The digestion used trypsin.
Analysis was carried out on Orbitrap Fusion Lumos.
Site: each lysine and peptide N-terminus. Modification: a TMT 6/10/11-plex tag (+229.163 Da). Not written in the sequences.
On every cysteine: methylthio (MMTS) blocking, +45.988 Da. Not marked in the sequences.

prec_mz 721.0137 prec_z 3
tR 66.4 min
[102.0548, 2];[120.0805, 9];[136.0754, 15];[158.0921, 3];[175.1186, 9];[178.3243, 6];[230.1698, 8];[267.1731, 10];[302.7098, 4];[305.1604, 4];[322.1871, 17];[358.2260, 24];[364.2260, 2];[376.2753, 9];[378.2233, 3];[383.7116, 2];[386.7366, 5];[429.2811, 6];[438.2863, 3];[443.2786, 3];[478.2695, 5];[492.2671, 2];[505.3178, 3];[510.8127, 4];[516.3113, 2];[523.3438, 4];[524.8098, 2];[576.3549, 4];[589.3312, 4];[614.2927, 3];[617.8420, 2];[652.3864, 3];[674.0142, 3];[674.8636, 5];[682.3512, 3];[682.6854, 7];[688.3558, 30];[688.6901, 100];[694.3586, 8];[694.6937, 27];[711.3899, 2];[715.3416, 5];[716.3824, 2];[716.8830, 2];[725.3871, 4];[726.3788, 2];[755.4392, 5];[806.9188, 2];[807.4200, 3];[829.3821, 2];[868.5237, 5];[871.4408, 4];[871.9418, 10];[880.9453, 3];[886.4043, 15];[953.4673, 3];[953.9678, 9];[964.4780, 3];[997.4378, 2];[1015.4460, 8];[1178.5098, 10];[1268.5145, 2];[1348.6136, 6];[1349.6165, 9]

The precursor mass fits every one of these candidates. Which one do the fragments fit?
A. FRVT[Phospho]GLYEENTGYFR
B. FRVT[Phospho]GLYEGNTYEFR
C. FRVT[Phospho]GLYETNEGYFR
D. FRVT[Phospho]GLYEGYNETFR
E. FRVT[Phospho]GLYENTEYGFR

The peptide is FRVT[Phospho]GLYEGNTYEFR (B). The b and y ions that match come to 8 for A, 11 for B, 8 for C, 9 for D and 8 for E.

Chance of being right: 0.99
Marked peaks:
ion	m/z
immonium E	102.0548
immonium F	120.0805
immonium Y	136.0754
y1-NH3	158.0921
y1	175.1186
tag ion	230.1698
b2²⁺	267.1731
y2-NH3	305.1604
y2	322.1871
b4-H3PO4²⁺	358.2260
b5-H3PO4²⁺	386.7366
b6-H3PO4²⁺	443.2786
b6²⁺	492.2671
b2-NH3	516.3113
b7-H3PO4²⁺	524.8098
b8-H3PO4²⁺	589.3312
y4	614.2927
b9-H3PO4²⁺	617.8420
b10-H3PO4²⁺	674.8636
precursor-H3PO4³⁺	688.3558
y5	715.3416
b11-H3PO4²⁺	725.3871
b12-H3PO4²⁺	806.9188
b12-H3PO4²⁺+i	807.4200
y6	829.3821
b13-H3PO4²⁺	871.4408
y7	886.4043
y8-H2O	997.4378
y8	1015.4460
y9	1178.5098
y11	1348.6136
y11+i	1349.6165